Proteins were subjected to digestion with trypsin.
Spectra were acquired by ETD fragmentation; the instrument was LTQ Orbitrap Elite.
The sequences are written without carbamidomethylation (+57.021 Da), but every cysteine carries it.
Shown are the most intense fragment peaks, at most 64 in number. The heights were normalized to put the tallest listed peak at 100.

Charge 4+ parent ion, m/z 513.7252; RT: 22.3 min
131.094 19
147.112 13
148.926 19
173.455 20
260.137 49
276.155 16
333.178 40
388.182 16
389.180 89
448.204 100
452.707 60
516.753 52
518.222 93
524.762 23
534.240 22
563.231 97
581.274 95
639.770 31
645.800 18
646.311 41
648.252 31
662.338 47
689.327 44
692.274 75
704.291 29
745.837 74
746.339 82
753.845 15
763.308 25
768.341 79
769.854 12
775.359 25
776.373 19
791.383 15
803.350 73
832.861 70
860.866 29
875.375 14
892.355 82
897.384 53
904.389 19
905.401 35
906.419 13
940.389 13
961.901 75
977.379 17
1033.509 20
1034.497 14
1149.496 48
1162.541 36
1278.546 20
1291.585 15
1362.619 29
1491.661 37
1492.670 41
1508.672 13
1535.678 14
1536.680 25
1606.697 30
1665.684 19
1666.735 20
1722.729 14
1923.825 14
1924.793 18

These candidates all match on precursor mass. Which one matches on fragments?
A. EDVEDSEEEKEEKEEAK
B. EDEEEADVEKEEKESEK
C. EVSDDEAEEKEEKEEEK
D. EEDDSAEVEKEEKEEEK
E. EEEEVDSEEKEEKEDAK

C. Matching the c and z ions to the spectrum gives 4 for A, 4 for B, 29 for C, 21 for D and 2 for E.

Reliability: secure, 99%
Annotated peaks: z1 at 131.094, y1 at 147.112, z2 at 260.137, y2 at 276.155, c3 at 333.178, z6++ at 388.182, z3 at 389.180, c4 at 448.204, z7++ at 452.707, z8++ at 516.753, z4 at 518.222, y4 at 534.240, c5 at 563.231, z9++ at 581.274, c11++ at 639.770, z10++ at 645.800, z5 at 646.311, y5 at 662.338, c6 at 692.274, c12++ at 704.291, z12++ at 745.837, z12++ 13C at 746.339, c7 at 763.308, c13++ at 768.341, z6 at 775.359, z6+H at 776.373, y6 at 791.383, z13++ at 803.350, c14++ at 832.861, z14++ at 860.866, c8 at 892.355, c15++ at 897.384, c16++ at 961.901, z8+H at 1033.509, c10 at 1149.496, z9+H at 1162.541, c11 at 1278.546, z10+H at 1291.585, c13 at 1535.678, c13 13C at 1536.680, z13+H at 1606.697